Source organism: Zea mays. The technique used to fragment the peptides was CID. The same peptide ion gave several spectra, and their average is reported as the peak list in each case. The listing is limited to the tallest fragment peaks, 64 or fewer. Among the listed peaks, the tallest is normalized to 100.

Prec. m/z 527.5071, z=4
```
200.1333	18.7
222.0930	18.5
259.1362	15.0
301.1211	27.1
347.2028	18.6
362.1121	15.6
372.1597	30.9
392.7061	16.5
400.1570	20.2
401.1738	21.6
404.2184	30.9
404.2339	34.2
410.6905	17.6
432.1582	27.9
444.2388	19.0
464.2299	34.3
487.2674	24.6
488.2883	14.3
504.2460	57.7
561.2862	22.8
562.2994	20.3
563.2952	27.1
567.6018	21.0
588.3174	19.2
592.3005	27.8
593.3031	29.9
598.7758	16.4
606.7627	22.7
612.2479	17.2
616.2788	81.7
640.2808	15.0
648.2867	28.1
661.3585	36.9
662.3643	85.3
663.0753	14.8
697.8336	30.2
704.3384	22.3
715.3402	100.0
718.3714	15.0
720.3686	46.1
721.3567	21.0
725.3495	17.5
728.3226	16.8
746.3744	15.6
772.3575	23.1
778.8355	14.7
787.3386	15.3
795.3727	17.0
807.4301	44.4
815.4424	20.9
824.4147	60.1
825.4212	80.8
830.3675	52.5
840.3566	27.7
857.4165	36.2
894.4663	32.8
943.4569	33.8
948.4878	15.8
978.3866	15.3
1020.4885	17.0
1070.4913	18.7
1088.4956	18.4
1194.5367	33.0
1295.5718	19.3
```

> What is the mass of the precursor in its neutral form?
2105.999 Da, where the mass equals 4 times (m/z − 1.00728).

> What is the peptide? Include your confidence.
1. LMYHAPVTSSYHQSTWAK	very strong, 99%

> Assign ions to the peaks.
b5 616.2788
y6 720.3686
y7 857.4165
y3 404.2339
y10 1194.5367
int(YHA) 372.1597
y12++ 697.8336
y11++ 648.2867
int(MYH) 432.1582
y5 592.3005
y7-NH3 840.3566
y4-H2O 487.2674
y11 1295.5718
y2-H2O 200.1333
y8 1020.4885
y13++ 746.3744